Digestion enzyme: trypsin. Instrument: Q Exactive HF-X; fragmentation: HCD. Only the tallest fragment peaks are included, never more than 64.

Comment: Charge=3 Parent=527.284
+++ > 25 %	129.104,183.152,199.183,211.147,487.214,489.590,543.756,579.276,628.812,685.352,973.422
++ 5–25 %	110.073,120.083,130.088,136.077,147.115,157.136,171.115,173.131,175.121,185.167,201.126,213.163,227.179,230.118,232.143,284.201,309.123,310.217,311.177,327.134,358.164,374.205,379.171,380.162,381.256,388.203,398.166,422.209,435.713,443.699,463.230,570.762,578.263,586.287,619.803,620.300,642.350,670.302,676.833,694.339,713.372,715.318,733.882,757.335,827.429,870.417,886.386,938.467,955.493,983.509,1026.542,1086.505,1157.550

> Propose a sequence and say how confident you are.
* IPIVAISGNHDSSNR | 0.99

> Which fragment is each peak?
110.073 H immonium | 171.115 int(VA) | 173.131 int(IS-CO) | 175.121 y1 | 183.152 a2 | 185.167 int(IV-CO) | 201.126 int(IS) | 211.147 b2 | 213.163 int(IV) | 284.201 int(IVA) | 310.217 int(PIV) | 358.164 y6(2+) | 381.256 int(PIVA) | 443.699 y8(2+) | 463.230 y4 | 487.214 y9(2+) | 489.590 y14(3+) | 543.756 y10(2+) | 570.762 y11-NH3(2+) | 578.263 y5 | 579.276 y11(2+) | 619.803 y12-H2O(2+) | 620.300 y12-NH3(2+) | 628.812 y12(2+) | 676.833 y13-NH3(2+) | 685.352 y13(2+) | 715.318 y6 | 733.882 y14(2+) | 886.386 y8 | 973.422 y9 | 1086.505 y10 | 1157.550 y11